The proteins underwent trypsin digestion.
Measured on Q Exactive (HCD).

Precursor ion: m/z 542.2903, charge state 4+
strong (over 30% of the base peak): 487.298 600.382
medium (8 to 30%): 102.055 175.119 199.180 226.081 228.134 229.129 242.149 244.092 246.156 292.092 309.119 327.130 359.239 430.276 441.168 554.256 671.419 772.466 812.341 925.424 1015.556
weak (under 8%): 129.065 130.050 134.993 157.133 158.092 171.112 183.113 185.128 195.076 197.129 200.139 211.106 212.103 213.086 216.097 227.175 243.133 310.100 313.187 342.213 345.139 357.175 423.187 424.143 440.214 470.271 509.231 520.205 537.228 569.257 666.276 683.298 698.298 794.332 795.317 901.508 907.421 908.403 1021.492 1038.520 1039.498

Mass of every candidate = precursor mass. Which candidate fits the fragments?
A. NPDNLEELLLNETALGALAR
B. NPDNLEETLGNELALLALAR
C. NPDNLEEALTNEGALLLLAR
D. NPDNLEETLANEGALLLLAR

Candidate A.

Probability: 99%
Assigned peaks: 175.12: y1, 246.16: y2, 359.24: y3, 430.28: y4, 487.30: y5, 600.38: y6, 671.42: y7, 772.47: y8, 901.51: y9, 1015.56: y10, 212.10: b2, 327.13: b3, 441.17: b4, 554.26: b5, 683.30: b6, 812.34: b7, 925.42: b8, 158.09: y1-NH3, 229.13: y2-NH3, 342.21: y3-NH3, 470.27: y5-NH3, 195.08: b2-NH3, 309.12: b3-H2O, 310.10: b3-NH3, 424.14: b4-NH3, 537.23: b5-NH3, 666.28: b6-NH3, 794.33: b7-H2O, 795.32: b7-NH3, 907.42: b8-H2O, 908.40: b8-NH3, 1021.49: b9-NH3, 129.07: internal-GA, 157.13: internal-AL-CO, 171.11: internal-LG, 185.13: internal-AL, 199.18: internal-LL-CO, 200.14: internal-NL-CO, 213.09: internal-PD, 216.10: internal-NE-CO, 226.08: internal-NE-H2O, 227.18: internal-LL, 228.13: internal-NL, 242.15: internal-ALG, 243.13: internal-LE, 244.09: internal-NE, 313.19: internal-ALGA, 345.14: internal-NET, 357.18: internal-NLE, 440.21: internal-PDNL, 569.26: internal-PDNLE, 698.30: internal-PDNLEE, 102.06: imm(E)